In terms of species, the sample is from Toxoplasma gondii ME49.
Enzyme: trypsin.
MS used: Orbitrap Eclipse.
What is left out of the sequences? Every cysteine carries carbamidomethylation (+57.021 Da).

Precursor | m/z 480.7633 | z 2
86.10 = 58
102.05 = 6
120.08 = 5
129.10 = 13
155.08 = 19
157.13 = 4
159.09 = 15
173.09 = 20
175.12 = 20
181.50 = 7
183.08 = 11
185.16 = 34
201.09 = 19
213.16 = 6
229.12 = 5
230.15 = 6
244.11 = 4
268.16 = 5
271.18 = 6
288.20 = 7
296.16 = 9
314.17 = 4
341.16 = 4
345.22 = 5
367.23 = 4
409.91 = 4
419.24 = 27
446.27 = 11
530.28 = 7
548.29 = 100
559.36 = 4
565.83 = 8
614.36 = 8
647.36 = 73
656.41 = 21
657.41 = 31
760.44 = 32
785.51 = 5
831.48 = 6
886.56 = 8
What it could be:
* EALVEMLR 99%
Mods: none
Calculated mass: 959.5110 Da
Share of listed intensity explained: 70%
Bonds covered: 7 of 7
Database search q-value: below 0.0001
Measured neutral mass: 959.512 Da
Order taken from the database: none
Peak assignments: Imm-L/I (86.10) | a1+ (102.05) | a2+ (173.09) | y1+ (175.12) | b2-H2O+ (183.08) | internal LV-CO (185.16) | b2+ (201.09) | internal LV (213.16) | internal VE (229.12) | y2-NH3+ (271.18) | y2+ (288.20) | b3-H2O+ (296.16) | b3+ (314.17) | y3+ (419.24) | y4-H2O+ (530.28) | y4+ (548.29) | y5+ (647.36) | y6+ (760.44) | y7+ (831.48)